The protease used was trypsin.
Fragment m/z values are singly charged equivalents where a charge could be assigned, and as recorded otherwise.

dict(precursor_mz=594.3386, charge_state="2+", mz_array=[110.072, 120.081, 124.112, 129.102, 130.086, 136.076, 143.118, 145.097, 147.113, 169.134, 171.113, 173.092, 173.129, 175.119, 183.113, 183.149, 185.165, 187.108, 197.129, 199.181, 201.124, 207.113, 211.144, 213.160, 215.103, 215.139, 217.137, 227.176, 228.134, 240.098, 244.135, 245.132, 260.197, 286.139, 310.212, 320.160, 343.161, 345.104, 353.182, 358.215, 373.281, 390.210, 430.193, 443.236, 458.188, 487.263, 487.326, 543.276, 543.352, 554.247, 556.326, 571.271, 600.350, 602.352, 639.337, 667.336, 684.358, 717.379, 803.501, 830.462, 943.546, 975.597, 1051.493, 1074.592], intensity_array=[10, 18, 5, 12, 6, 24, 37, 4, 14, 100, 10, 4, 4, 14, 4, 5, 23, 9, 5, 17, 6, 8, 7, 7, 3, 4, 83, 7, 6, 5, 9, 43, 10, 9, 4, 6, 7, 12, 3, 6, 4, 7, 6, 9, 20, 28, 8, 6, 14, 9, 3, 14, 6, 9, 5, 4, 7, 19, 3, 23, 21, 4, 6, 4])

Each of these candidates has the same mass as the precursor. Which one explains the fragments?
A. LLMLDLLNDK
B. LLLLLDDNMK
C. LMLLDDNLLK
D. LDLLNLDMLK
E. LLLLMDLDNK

Candidate C. b and y ions matched in the spectrum: 7 for A, 3 for B, 11 for C, 3 for D and 3 for E.

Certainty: high
Ion assignments: 147.113 y1 +K, 260.197 y2 +L, 373.281 y3 +L, 487.326 y4 +N, 602.352 y5 +D, 717.379 y6 +D, 830.462 y7 +L, 943.546 y8 +L, 1074.592 y9 +M, 245.132 b2 +LM, 358.215 b3 +L, 129.102 y1-H2O, 130.086 y1-NH3, 217.137 a2, 343.161 int. DNL, 345.104 int. DDN, 458.188 int. LDDN